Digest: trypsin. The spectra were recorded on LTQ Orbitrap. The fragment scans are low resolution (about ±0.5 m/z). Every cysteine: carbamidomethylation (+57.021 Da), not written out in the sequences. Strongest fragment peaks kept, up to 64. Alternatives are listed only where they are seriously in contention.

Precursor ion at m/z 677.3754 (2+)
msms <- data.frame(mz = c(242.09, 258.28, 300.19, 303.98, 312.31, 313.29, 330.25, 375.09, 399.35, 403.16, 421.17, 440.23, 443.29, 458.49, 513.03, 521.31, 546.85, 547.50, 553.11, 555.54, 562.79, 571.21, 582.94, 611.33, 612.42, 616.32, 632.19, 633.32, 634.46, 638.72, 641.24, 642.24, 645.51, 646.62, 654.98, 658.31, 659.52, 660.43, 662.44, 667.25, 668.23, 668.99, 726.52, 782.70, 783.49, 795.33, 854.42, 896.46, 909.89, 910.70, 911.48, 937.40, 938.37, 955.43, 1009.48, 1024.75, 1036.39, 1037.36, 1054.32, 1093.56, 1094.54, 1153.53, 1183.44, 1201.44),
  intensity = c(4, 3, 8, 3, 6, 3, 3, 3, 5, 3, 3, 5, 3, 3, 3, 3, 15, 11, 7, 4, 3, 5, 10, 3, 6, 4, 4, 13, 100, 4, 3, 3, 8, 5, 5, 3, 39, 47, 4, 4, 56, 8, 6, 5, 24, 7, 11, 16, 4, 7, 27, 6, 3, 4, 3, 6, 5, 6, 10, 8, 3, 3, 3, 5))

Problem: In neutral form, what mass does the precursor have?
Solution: Mass (neutral) 1352.736 Da, computed as (m/z − 1.00728) × 2.

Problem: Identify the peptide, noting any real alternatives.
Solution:
* ISELGAGNGGVVFK(+6) (very high)

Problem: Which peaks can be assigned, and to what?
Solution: y2 300.19, y3 399.35, y5 555.54, y6 612.42, y7 726.52, y8 783.49, y9 854.42, y10 911.48, y11 1024.75, y12 1153.53, b3 330.25, b4 443.29, b6 571.21, b11 955.43, b12 1054.32, b3-H2O 312.31, b11-H2O 937.40, p-H2O++ 668.23